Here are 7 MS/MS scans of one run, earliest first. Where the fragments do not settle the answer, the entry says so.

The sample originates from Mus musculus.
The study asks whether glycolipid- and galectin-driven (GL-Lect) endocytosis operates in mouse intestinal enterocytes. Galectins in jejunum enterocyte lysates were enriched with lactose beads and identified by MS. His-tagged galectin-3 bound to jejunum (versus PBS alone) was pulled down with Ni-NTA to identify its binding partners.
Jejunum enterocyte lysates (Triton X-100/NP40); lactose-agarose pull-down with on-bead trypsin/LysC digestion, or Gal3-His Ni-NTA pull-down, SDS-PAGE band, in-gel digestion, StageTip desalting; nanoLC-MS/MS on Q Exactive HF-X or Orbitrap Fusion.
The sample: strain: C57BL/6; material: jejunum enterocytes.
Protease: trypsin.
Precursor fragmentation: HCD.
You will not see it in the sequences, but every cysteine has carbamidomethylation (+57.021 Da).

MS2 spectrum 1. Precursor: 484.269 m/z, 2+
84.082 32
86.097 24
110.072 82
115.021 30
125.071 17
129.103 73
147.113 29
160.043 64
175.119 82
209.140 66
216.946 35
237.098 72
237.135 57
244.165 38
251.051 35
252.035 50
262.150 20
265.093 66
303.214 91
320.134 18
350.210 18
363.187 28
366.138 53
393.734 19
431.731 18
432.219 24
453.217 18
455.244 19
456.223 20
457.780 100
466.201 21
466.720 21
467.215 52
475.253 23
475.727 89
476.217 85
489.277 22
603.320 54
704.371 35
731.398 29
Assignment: HVEAIDKR (0.90)
Elemental formula: C41H70N14O13; Monoisotopic mass: 966.5247 Da; Explained intensity: 27%; Species: Mus musculus; Stretches of unproven order: H1-V2, E3-D6
What each peak is:
* 84.082 = imm(K-NH3)
* 86.097 = imm(L/I)
* 110.072 = imm(H)
* 175.119 = y1
* 209.140 = a2
* 237.135 = b2
* 303.214 = y2
* 731.398 = y6

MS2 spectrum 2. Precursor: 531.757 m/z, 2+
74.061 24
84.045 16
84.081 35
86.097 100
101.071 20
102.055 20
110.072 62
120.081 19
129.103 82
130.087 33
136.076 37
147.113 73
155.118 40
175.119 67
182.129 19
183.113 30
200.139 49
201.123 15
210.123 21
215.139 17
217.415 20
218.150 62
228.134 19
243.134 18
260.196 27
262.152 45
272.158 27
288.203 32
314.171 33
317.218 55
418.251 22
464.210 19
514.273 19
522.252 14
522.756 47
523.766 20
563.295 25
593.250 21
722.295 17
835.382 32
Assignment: QVLEESDSR (0.99)
Elemental formula: C42H71N13O19; Monoisotopic mass: 1061.4989 Da; Explained intensity: 36%; Species: Mus musculus; Stretches of unproven order: Q1-V2, S6-D7
What each peak is:
* 84.045 = imm(E-H2O)
* 86.097 = imm(L/I)
* 101.071 = a1
* 102.055 = imm(E)
* 175.119 = y1
* 200.139 = a2
* 210.123 = b2-H2O
* 228.134 = b2
* 262.152 = y2
* 464.210 = y4
* 522.756 = precursor-H2O 2+
* 593.250 = y5
* 722.295 = y6
* 835.382 = y7

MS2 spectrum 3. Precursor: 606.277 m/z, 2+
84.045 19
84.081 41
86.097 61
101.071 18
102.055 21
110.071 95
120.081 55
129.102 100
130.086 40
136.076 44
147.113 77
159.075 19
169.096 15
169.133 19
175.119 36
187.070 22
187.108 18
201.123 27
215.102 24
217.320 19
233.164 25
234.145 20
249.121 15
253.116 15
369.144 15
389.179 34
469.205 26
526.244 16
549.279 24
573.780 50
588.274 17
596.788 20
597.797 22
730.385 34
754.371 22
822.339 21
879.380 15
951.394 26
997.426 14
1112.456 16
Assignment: VDNEDIYESK (0.99)
Elemental formula: C51H78N12O22; Monoisotopic mass: 1210.5354 Da; Explained intensity: 43%; Species: Mus musculus; Stretches of unproven order: N3-E4, D5-I6, Y7-E8
What each peak is:
* 84.045 = imm(E-H2O)
* 84.081 = imm(K-NH3)
* 86.097 = imm(L/I)
* 102.055 = imm(E)
* 129.102 = y1-H2O
* 130.086 = y1-NH3
* 136.076 = imm(Y)
* 147.113 = y1
* 187.108 = a2
* 215.102 = b2
* 234.145 = y2
* 526.244 = y4
* 754.371 = y6
* 1112.456 = y9

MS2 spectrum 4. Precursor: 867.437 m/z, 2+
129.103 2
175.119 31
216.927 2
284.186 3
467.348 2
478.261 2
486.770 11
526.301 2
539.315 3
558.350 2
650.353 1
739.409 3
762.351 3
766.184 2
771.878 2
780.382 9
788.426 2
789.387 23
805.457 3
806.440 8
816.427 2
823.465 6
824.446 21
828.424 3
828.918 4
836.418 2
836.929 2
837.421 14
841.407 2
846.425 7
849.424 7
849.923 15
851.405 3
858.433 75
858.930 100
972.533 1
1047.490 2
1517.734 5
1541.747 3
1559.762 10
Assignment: NLGFSAGDREENIRR (0.90)
Elemental formula: C71H116N26O25; Monoisotopic mass: 1732.8605 Da; Explained intensity: 63%; Stretches of unproven order: N1-D8, N12-R14
What each peak is:
* 175.119 = y1
* 478.261 = y7-NH3 2+
* 486.770 = y7 2+
* 558.350 = y4
* 762.351 = b8
* 771.878 = b14-NH3 2+
* 780.382 = b14 2+
* 816.427 = y6
* 858.433 = precursor-H2O 2+
* 858.930 = precursor-NH3 2+
* 972.533 = y7
* 1047.490 = b10
* 1541.747 = b14-H2O
* 1559.762 = b14

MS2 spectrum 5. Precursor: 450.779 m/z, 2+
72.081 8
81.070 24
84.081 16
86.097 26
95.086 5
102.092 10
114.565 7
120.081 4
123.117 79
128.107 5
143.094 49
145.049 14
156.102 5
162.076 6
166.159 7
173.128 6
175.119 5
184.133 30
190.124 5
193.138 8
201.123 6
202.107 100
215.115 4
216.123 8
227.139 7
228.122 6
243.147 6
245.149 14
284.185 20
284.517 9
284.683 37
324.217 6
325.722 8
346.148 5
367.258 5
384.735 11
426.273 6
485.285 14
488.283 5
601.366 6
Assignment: ISVLEALR (0.90)
Elemental formula: C40H73N11O12; Monoisotopic mass: 899.5440 Da; Explained intensity: 10%; Species: Mus musculus; Stretches of unproven order: I1-S2, E5-L7
What each peak is:
* 72.081 = imm(V)
* 86.097 = imm(L/I)
* 173.128 = a2
* 175.119 = y1
* 201.123 = b2
* 488.283 = y4
* 601.366 = y5

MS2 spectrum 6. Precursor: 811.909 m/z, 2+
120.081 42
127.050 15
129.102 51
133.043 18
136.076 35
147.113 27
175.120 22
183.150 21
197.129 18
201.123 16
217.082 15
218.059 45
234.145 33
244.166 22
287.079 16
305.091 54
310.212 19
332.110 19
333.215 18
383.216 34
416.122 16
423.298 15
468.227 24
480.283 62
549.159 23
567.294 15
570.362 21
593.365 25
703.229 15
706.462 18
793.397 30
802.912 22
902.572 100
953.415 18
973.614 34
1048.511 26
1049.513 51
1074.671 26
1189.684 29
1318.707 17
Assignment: CGSEDTAPVIIFVSK (0.99)
Elemental formula: C71H115N17O24S; Monoisotopic mass: 1621.8022 Da; Explained intensity: 68%; Species: Mus musculus; Stretches of unproven order: C1-G2, P8-I10
What each peak is:
* 120.081 = imm(F)
* 129.102 = y1-H2O
* 133.043 = a1
* 147.113 = y1
* 197.129 = int PV
* 217.082 = int SE
* 218.059 = b2
* 234.145 = y2
* 287.079 = b3-H2O
* 305.091 = b3
* 310.212 = int PVI
* 332.110 = int SED
* 333.215 = y3
* 416.122 = b4-H2O
* 423.298 = int PVII
* 480.283 = y4
* 549.159 = b5
* 570.362 = int PVIIF
* 593.365 = y5
* 703.229 = b7-H2O
* 802.912 = precursor-H2O 2+
* 902.572 = y8
* 973.614 = y9
* 1074.671 = y10
* 1189.684 = y11

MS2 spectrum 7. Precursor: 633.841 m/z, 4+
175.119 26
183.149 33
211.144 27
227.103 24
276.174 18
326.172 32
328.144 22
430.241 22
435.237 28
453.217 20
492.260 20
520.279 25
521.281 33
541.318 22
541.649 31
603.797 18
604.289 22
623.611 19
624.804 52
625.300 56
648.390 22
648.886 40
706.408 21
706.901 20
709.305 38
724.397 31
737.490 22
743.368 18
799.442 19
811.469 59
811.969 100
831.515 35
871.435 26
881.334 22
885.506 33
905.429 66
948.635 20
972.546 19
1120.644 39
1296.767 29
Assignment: FPEAVQAAGLTPETPAEILALEHK (0.60) / something unlisted (0.40)
What each peak is:
* 724.397 = y13 2+
* 743.368 = b7
* 871.435 = b9
* 1120.644 = y10